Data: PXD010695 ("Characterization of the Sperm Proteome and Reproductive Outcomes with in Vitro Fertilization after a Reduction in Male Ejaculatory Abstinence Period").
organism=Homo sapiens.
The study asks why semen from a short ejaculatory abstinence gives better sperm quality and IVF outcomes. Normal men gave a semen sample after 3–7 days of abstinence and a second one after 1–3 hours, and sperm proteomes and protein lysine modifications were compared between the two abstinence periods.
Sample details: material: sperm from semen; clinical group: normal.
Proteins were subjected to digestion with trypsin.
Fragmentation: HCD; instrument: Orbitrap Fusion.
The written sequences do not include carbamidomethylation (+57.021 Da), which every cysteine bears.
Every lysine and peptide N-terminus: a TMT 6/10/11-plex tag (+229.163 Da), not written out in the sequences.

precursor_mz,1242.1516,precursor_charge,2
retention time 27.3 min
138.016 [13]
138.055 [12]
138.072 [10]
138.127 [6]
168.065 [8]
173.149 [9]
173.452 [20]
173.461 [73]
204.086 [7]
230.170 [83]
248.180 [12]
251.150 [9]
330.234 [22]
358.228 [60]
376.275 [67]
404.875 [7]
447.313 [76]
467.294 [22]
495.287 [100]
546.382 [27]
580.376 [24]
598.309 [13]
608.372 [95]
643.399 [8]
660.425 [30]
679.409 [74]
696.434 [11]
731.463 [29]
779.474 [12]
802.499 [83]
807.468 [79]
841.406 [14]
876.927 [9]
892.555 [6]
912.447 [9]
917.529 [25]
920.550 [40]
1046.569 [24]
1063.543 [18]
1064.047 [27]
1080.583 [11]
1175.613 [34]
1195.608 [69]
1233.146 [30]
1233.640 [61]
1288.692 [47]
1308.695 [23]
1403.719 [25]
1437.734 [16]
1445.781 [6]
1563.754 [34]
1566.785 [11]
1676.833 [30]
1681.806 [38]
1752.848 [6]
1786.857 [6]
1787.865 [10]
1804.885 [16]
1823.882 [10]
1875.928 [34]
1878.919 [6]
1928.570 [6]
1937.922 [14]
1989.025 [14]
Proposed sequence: QHLAQLCDIEEDAANVAK (prob. 99%)
Mass error: -0.2 ppm; Intensity explained: 88%; Bond coverage: 17 of 17; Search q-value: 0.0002; Taxon: Homo sapiens
Fragment assignments: [(230.170, "whole tag"), (251.150, "internal HL"), (330.234, "a1"), (358.228, "b1"), (376.275, "y1"), (447.313, "y2"), (467.294, "a2"), (495.287, "b2"), (546.382, "y3"), (580.376, "a3"), (608.372, "b3"), (643.399, "y4-NH3"), (660.425, "y4"), (679.409, "b4"), (731.463, "y5"), (779.474, "a5"), (802.499, "y6"), (807.468, "b5"), (841.406, "b12++"), (876.927, "b13++"), (892.555, "a6"), (912.447, "b14++"), (917.529, "y7"), (920.550, "b6"), (1046.569, "y8"), (1063.543, "y17++"), (1064.047, "y17++ isotope"), (1080.583, "b7"), (1175.613, "y9"), (1195.608, "b8"), (1233.146, "precursor-H2O++"), (1233.640, "precursor-NH3++"), (1288.692, "y10"), (1308.695, "b9"), (1403.719, "y11"), (1437.734, "b10"), (1563.754, "y12"), (1566.785, "b11"), (1676.833, "y13"), (1681.806, "b12"), (1752.848, "b13"), (1787.865, "y14-NH3"), (1804.885, "y14"), (1823.882, "b14"), (1875.928, "y15"), (1937.922, "b15"), (1989.025, "y16")]